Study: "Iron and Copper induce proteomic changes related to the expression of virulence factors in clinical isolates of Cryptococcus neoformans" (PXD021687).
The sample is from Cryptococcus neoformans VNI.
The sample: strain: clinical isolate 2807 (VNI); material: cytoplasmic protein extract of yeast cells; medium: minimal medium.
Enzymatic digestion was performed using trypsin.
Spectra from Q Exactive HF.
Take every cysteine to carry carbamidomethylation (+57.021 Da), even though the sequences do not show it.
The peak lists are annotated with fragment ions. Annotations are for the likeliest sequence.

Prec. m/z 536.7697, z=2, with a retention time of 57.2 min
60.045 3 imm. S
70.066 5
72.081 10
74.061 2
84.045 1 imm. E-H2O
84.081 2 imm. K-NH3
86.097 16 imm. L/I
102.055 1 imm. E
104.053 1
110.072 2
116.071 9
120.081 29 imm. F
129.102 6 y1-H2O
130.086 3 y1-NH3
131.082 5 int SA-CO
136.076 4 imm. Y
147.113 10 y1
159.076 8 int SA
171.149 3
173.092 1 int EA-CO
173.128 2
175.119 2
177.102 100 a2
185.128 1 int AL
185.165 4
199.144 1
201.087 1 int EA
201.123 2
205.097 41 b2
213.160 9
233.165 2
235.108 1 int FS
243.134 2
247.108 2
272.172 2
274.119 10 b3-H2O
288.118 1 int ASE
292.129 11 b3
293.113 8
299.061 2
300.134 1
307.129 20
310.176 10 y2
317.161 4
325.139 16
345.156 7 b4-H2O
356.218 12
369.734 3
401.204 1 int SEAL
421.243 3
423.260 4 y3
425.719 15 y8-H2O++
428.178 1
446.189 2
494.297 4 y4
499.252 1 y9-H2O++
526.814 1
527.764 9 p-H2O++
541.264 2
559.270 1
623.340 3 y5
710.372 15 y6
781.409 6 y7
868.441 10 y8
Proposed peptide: GFSASEALYK
Certainty: confident, 99%
Formula: C49H73N11O16; Error: +1.1 ppm; Explained intensity: 72%; Bonds covered: 8 of 9; Protein: Homoserine dehydrogenase (CNAG_04776, J9VVM7); Taxon: Cryptococcus neoformans; Precursor neutral mass: 1071.525 Da